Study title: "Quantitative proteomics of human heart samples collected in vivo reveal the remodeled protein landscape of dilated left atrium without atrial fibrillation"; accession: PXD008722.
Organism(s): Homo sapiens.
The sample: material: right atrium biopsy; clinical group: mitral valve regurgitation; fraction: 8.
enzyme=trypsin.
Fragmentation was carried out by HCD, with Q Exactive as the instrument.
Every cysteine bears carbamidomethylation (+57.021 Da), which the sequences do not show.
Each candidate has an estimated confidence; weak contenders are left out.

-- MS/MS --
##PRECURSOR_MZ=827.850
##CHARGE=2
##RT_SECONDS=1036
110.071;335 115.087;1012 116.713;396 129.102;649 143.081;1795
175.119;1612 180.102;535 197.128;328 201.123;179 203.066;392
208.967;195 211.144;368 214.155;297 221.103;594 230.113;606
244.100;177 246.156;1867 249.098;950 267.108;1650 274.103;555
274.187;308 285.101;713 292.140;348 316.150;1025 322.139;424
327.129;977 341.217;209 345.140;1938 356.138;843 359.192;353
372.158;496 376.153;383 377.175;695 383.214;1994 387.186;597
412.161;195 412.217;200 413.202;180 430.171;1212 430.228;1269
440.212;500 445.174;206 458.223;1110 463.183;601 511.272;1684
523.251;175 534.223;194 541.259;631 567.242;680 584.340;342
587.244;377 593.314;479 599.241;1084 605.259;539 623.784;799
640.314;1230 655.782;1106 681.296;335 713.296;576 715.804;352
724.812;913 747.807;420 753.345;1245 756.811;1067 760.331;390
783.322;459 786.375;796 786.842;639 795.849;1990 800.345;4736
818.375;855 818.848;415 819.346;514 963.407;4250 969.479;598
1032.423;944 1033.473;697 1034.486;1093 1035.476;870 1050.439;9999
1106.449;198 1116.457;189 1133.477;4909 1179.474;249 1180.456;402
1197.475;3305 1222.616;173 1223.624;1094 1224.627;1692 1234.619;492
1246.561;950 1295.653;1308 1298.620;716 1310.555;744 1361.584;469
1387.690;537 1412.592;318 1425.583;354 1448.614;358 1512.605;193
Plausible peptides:
1. AASDLM[Oxidation]SYCEQHAR, 0.99
Mods: oxidation on M6
Share of listed intensity explained: 70%
Bonds covered: 12 of 13
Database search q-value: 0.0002
Taxon: Homo sapiens
Order taken from the database: none
Explained peaks: immonium H at 110.071, a2 at 115.087, b2 at 143.081, y1 at 175.119, internal SD at 203.066, b3 at 230.113, y2 at 246.156, internal ASD at 274.103, internal SDL at 316.150, b4-H2O at 327.129, b4 at 345.140, internal DLM[Oxidation] at 376.153, y3 at 383.214, internal ASDL at 387.186, a5 at 430.228, b5-H2O at 440.212, b5 at 458.223, internal SDLM[Oxidation] at 463.183, y4 at 511.272, b6-CH4SO at 541.259, y9-CH4SO++ at 567.242, b6-H2O at 587.244, y9++ at 599.241, b6 at 605.259, y10-CH4SO++ at 623.784, y5 at 640.314, y10++ at 655.782, y11-CH4SO++ at 681.296, y11++ at 713.296, y12-CH4SO++ at 724.812, y12-H2O++ at 747.807, y12++ at 756.811, y6-NH3 at 783.322, p-CH4SO++ at 795.849, y6 at 800.345, p-H2O++ at 818.848, p-H2O++ M+1 at 819.346, y7 at 963.407, y8-H2O at 1032.423, y8 at 1050.439, y9-CH4SO at 1133.477, y9-H2O at 1179.474, y9-NH3 at 1180.456, y9 at 1197.475, y10-CH4SO at 1246.561, y10 at 1310.555, y11-CH4SO at 1361.584, y11 at 1425.583, y12-CH4SO at 1448.614, y12 at 1512.605